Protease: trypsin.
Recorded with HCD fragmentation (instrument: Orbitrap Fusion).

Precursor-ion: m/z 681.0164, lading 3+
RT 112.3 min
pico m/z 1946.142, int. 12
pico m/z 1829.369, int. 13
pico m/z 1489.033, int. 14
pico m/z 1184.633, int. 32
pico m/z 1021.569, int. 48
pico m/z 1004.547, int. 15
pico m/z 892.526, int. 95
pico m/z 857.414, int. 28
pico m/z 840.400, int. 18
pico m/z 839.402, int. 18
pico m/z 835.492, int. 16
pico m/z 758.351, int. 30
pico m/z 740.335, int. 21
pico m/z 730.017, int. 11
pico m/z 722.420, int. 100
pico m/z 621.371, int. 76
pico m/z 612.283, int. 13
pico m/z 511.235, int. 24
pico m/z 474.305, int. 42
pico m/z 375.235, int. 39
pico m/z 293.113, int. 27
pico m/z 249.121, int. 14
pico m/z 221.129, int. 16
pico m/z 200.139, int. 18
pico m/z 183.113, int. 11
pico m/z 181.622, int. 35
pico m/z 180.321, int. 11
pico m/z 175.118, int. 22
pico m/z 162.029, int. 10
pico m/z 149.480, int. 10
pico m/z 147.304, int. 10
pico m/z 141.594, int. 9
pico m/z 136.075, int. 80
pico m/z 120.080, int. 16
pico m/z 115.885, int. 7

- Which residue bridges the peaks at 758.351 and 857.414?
  Peak-to-peak difference 99.063; matches valine (V), residue mass 99.068.

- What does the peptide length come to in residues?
  Residues: 18.

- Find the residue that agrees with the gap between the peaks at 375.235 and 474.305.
  Subtraction gives 99.070, which matches the residue mass of valine (V) (99.068).

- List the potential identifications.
  QVGGWTEVYEGLTFVTVR
Est. probability: 99%

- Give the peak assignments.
  175.118	y1
375.235	y3
474.305	y4
621.371	y5
722.420	y6
892.526	y8
1021.569	y9
1184.633	y10
758.351	b7
857.414	b8
1004.547	y9-17
511.235	b5-17
612.283	b6-17
740.335	b7-18
839.402	b8-18
200.139	a2
293.113	YE internal
120.080	immonium F
136.075	immonium Y
840.400	b8-18 M+1

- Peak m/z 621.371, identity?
  m/z: 621.371 | Ion: y5 | Description: the last 5 residues (FVTVR), charge 1+